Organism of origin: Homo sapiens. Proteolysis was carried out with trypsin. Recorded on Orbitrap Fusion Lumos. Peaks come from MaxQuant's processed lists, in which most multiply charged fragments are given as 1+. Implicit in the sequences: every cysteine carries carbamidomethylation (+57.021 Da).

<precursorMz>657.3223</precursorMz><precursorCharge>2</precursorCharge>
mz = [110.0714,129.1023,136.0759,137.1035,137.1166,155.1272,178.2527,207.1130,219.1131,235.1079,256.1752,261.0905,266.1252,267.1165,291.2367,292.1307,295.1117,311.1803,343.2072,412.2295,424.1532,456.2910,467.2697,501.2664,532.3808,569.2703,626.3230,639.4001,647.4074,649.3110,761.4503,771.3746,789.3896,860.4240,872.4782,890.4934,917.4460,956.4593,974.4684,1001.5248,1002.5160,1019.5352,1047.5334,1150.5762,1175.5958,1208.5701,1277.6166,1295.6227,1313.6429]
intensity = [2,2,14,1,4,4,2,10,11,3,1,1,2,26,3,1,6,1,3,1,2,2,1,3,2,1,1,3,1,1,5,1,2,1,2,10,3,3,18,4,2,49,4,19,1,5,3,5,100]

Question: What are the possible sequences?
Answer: YMEENDQLK(+8)K(+8), confident

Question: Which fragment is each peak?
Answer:
Imm-Y	136.0759
y1-H2O	137.1166
y1	155.1272
ME internal	261.0905
a2	267.1165
y2	291.2367
b2	295.1117
b3	424.1532
y8-H2O++	501.2664
y4	532.3808
y5	647.4074
y6	761.4503
y7-H2O	872.4782
y7	890.4934
y8-H2O	1001.5248
y8-NH3	1002.5160
y8	1019.5352
y9	1150.5762
precursor	1313.6429

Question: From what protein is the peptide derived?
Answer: B-cell receptor-associated protein 31 (BCAP31, P51572), residues 150 to 159.

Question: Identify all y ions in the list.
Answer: y1, y2, y4, y5, y6, y7, y8 and y9.

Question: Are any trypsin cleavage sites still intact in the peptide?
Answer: Missed sites: 0.